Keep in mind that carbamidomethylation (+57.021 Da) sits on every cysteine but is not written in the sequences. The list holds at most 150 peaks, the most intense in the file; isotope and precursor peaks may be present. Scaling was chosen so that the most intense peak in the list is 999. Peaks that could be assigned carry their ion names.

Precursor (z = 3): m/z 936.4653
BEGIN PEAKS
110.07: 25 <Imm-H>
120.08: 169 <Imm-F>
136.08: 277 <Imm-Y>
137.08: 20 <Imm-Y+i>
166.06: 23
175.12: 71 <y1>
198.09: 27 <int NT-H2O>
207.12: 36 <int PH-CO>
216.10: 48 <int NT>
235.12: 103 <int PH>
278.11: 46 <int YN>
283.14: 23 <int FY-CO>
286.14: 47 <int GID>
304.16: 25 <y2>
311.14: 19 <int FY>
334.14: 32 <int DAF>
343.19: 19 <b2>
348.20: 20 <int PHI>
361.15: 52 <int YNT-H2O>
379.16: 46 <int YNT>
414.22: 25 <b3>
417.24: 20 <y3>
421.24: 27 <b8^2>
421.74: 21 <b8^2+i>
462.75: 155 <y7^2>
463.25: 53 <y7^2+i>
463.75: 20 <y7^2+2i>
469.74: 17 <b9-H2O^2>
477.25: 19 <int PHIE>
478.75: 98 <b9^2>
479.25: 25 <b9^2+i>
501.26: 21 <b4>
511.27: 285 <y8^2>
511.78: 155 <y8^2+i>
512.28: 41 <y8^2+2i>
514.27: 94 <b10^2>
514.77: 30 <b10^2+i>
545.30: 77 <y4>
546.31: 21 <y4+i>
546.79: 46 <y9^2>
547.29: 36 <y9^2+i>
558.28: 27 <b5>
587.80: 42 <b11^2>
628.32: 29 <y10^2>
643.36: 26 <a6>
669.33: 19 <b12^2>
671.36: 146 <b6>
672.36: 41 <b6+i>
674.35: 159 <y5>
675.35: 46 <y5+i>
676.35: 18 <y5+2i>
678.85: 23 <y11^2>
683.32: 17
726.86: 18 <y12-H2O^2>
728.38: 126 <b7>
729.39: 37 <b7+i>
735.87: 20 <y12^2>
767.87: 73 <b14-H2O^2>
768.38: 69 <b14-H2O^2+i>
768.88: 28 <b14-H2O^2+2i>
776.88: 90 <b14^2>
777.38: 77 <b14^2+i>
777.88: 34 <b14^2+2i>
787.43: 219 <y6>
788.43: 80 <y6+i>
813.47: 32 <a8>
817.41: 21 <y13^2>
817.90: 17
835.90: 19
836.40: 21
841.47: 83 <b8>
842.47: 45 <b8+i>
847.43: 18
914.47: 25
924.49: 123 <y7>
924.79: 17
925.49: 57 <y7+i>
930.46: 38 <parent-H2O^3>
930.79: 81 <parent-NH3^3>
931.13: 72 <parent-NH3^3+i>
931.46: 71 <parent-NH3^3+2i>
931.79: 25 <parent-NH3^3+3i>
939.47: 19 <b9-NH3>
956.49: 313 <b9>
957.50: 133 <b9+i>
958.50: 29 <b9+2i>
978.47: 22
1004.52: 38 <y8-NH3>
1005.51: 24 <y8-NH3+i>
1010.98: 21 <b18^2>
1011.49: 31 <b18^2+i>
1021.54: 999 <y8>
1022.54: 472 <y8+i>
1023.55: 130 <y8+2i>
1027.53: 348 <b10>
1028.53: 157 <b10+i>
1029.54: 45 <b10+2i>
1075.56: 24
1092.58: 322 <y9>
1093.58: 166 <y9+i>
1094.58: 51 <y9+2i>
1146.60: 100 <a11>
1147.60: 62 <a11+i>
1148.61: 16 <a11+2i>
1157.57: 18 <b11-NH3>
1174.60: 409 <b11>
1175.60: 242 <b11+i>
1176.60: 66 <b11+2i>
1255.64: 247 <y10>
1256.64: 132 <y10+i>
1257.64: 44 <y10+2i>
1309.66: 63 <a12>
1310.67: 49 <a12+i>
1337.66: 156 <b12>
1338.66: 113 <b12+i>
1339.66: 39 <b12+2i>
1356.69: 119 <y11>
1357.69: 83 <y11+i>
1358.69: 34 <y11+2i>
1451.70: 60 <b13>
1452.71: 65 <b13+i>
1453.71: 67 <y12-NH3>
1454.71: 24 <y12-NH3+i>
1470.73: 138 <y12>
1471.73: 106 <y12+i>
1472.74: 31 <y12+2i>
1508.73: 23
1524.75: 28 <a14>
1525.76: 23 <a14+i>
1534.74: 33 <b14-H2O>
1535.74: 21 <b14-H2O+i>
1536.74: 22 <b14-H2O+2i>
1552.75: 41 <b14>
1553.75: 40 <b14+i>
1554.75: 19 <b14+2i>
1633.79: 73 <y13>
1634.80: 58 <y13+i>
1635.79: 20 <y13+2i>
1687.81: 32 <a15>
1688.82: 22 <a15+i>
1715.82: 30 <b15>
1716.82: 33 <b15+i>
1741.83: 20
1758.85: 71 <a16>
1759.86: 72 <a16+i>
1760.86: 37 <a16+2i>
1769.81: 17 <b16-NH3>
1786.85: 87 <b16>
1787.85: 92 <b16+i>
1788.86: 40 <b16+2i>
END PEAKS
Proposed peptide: RWASGIGIDAFYNTYAPHIEQLER
Estimated confidence: 0.99

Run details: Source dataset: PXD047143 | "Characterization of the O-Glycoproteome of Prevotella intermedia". This sample is of Prevotella intermedia ATCC 25611 = DSM 20706 origin. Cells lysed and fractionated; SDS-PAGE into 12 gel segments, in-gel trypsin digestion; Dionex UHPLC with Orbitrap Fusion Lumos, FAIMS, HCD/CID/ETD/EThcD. Recorded for this sample: strain: ATCC 25611. The proteins underwent trypsin digestion. Instrument used: Orbitrap Fusion Lumos.